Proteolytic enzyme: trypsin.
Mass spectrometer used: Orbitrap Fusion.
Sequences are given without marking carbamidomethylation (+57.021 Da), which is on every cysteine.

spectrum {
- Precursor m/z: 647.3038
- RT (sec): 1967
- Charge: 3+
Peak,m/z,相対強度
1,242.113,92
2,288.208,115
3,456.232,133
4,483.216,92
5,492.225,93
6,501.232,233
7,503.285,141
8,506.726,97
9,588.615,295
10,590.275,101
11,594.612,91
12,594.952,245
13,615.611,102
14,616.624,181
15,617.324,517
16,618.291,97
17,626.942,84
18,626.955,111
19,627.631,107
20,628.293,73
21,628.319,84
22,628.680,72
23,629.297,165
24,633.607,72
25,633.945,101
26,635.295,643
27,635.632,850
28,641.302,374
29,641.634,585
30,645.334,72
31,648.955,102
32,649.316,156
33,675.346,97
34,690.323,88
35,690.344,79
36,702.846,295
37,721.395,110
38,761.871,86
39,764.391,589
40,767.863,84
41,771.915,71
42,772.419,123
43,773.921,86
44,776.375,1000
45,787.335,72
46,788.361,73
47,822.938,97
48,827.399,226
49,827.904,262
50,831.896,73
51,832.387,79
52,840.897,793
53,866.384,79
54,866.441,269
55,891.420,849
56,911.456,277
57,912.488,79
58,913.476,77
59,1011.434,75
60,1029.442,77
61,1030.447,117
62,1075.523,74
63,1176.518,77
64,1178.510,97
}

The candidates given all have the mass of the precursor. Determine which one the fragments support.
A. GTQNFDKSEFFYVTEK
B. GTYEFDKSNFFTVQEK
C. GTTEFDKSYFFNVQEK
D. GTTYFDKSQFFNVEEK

Best fit: C
How many b and y ions match? 2 for A, 2 for B, 13 for C and 3 for D.

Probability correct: 99%
Ion assignments: b(3)-H2O 242.113; y(7)++ 456.232; y(4) 503.285; y(14)+++ 594.612; y(5) 617.324; p-H2O+++ 641.302; p-NH3+++ 641.634; y(10)++ 645.334; y(11)++ 702.846; y(6) 764.391; y(12)-NH3++ 767.863; y(12)++ 776.375; y(13)-H2O++ 831.896; y(13)-NH3++ 832.387; y(13)++ 840.897; b(8) 866.384; y(14)++ 891.420; y(7) 911.456; b(9)-H2O 1011.434; b(9) 1029.442; b(10) 1176.518